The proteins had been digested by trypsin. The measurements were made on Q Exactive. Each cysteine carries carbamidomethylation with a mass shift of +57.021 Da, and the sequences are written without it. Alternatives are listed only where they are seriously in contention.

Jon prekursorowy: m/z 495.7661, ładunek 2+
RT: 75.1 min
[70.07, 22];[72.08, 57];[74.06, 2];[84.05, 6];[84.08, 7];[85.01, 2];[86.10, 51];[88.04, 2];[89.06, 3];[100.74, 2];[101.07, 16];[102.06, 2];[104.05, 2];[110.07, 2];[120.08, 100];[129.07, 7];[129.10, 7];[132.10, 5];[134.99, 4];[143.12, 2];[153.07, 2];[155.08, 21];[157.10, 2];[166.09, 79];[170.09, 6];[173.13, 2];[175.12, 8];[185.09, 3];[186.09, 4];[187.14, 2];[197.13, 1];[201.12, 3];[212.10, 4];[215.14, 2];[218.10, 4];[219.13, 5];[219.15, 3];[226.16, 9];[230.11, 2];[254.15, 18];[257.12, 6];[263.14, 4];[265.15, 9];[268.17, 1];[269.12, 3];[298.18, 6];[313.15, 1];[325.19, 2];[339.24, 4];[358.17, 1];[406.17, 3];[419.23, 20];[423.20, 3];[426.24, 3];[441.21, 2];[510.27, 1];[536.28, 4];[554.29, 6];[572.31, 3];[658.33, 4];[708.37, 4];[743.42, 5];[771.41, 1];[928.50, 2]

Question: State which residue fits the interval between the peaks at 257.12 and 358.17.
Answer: That is a gap of 101.05, so it matches threonine (T) (residue mass 101.05).

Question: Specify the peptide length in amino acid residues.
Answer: Length: 10 residues.

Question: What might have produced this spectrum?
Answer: AGQTTLPGVF 99%

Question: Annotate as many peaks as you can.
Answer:
166.09	y1
265.15	y2
419.23	y4
129.07	b2
257.12	b3
358.17	b4
572.31	b6
441.21	b5-H2O
554.29	b6-H2O
708.37	b8-H2O
101.07	a2
129.10	internal GV-CO
155.08	internal PG
157.10	internal GV
186.09	internal GQ
187.14	internal TL-CO
197.13	internal TL-H2O
212.10	internal QT-H2O
215.14	internal TL
230.11	internal QT
254.15	internal PGV
268.17	internal LPG
70.07	imm(P)
72.08	imm(V)
74.06	imm(T)
84.05	imm(Q-NH3)
86.10	imm(L/I)
120.08	imm(F)

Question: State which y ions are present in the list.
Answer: y1, y2 and y4.

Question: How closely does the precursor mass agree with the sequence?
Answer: m/z (calc) = 495.7664; error = -0.6 ppm.